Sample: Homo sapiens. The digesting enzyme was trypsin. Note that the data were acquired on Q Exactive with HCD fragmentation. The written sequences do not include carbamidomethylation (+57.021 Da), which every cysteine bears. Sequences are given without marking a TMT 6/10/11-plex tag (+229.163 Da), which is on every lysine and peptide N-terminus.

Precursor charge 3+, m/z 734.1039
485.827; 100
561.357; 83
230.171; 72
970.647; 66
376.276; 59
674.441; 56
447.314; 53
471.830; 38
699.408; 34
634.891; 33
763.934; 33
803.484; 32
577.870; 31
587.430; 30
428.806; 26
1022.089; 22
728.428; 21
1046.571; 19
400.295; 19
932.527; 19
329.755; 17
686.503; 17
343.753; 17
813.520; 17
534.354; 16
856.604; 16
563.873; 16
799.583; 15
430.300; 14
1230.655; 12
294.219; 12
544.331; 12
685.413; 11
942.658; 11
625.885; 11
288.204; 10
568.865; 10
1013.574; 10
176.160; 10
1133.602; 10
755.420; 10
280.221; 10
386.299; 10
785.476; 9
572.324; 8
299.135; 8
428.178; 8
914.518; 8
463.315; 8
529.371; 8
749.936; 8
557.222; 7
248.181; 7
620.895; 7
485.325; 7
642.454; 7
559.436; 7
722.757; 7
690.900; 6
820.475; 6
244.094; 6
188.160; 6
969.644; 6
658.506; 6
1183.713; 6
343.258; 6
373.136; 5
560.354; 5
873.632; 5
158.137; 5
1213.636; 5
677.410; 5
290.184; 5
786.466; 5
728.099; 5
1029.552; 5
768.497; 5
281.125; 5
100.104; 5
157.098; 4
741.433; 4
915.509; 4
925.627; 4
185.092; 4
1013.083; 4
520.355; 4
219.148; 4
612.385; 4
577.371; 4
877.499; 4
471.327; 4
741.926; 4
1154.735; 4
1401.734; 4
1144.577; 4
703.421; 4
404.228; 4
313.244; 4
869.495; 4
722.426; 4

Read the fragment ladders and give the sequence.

Since the precursor at m/z 734.1039 has charge 3+, its neutral mass is 2199.290 Da.

y series, reading in from the C-terminus, initial value water plus a proton (19.018):
y1 376.276: +357.258 = K(+229.16)
y2 447.314: +71.038 = A
y3 561.357: +114.043 = N
y4 674.441: +113.084 = L/I
y5 803.484: +129.043 = E
y6 932.527: +129.043 = E
y7 1046.571: +114.044 = N
y8 1133.602: +87.031 = S
y9 1230.655: +97.053 = P
Remainder from the last y ion to MH+: 969.64 = residues not identified by this step

b series, N-terminal end first, starting from the mass of a proton (1.007):
b1 587.430: +586.423 = K(+229.16) with the terminal +229.16
b2 686.503: +99.073 = V
b3 799.583: +113.080 = L/I
b4 856.604: +57.021 = G
b5 970.647: +114.043 = N
b7 1154.735: +184.088 = a gap, perhaps P + S

The matched peptide reads KVLGNPSNEELNAK and has a calculated mass of 2199.283 Da. The steps do not tell L from I, so the letters chosen there are not shown by the ladders.

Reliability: high
Peak annotations:
485.827  b5++
561.357  y3
230.171  whole tag
970.647  b5
376.276  y1
674.441  y4
447.314  y2
699.408  b9++
634.891  b8++
763.934  b10++
803.484  y5
577.870  b7++
587.430  b1
428.806  b4++
728.428  precursor-NH3+++
1046.571  y7
400.295  b3++
932.527  y6
686.503  b2
343.753  b2++
534.354  b6++
856.604  b4
799.583  b3
1230.655  y9
294.219  b1++
544.331  y3-NH3
942.658  a5
625.885  b8-H2O++
568.865  b7-H2O++
1133.602  y8
755.420  b10-NH3++
785.476  y5-H2O
299.135  internal NPS
428.178  internal PSNE
914.518  y6-H2O
557.222  internal PSNEE
559.436  a1
690.900  b9-NH3++
820.475  b11++
244.094  internal NE
658.506  a2
373.136  internal NEE
1213.636  y9-NH3
728.099  precursor-H2O+++
1029.552  y7-NH3
281.125  internal NPS-H2O
157.098  internal PS-CO
915.509  y6-NH3
185.092  internal PS
877.499  b12++
1154.735  b7